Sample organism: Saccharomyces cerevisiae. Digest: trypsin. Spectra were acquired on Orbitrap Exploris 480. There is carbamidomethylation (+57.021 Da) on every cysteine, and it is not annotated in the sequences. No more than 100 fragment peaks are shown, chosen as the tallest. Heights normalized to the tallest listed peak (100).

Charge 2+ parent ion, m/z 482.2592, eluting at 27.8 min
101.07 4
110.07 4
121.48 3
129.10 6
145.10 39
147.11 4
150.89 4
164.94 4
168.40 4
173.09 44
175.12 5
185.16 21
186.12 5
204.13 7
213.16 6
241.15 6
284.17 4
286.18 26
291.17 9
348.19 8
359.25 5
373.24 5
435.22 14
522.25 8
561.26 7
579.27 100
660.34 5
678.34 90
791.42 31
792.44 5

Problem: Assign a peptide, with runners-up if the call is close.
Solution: TAIVGSSGSGK
Match confidence: 0.99
Could also be: none close

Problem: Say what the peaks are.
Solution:
y(1) 147.11
y(2) 204.13
y(3) 291.17
y(4) 348.19
y(5) 435.22
y(6) 522.25
y(7) 579.27
y(8) 678.34
y(9) 791.42
b(2) 173.09
b(3) 286.18
y(1)-H2O 129.10
y(2)-H2O 186.12
y(7)-H2O 561.26
y(8)-H2O 660.34
a(2) 145.10
int(IV-CO) 185.16
int(IV) 213.16

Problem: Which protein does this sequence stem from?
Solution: Iron-sulfur clusters transporter ATM1, mitochondrial (ATM1, P40416), residues 465 to 475.